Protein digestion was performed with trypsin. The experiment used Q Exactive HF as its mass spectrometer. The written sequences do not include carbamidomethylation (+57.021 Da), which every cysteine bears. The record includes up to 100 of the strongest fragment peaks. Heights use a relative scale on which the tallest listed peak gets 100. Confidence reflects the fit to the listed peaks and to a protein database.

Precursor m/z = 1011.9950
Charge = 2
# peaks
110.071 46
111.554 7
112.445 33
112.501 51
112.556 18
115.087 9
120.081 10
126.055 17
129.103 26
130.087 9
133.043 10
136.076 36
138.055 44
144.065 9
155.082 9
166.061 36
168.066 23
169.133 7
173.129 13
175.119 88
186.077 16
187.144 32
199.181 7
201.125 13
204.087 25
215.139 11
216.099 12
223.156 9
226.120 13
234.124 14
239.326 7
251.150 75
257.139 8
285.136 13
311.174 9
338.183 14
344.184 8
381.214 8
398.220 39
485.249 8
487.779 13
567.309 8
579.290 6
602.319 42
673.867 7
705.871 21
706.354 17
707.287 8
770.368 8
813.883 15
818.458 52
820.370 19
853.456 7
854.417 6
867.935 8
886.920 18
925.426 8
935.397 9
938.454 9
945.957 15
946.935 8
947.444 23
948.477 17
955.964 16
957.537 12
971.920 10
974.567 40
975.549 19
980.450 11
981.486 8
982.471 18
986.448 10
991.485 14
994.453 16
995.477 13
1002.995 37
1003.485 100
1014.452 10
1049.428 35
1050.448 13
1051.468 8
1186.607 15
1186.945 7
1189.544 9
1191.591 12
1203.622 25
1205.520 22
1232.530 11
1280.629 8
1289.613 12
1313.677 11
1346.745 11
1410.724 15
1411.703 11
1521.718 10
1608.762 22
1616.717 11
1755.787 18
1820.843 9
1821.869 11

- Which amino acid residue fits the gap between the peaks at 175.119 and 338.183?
  The spacing of 163.064 matches tyrosine (Y), whose residue mass is 163.063.

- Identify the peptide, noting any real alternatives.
  IHFSGYDNDRPGNLVYR (prob. 99%)

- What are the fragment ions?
  immonium H (110.071), immonium F (120.081), immonium Y (136.076), int PG (155.082), y1 (175.119), a2 (223.156), b2 (251.150), int HF-28 (257.139), int HF (285.136), y2 (338.183), b3 (398.220), b4 (485.249), y8(2+) (487.779), y10(2+) (602.319), y7 (818.458), b7 (820.370), y15(2+) (886.920), y16-17(2+) (946.935), y8-17 (957.537), y8 (974.567), parent-18(2+) (1002.995), parent-17(2+) (1003.485), b9 (1049.428), y10-17 (1186.607), y10 (1203.622), b10 (1205.520), y13-17 (1521.718), y14-17 (1608.762), y15-17 (1755.787)

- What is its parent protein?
  Serine protease 23 (PRSS23, O95084), residues 277 to 293.

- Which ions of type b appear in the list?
  b2, b3, b4, b7, b9 and b10.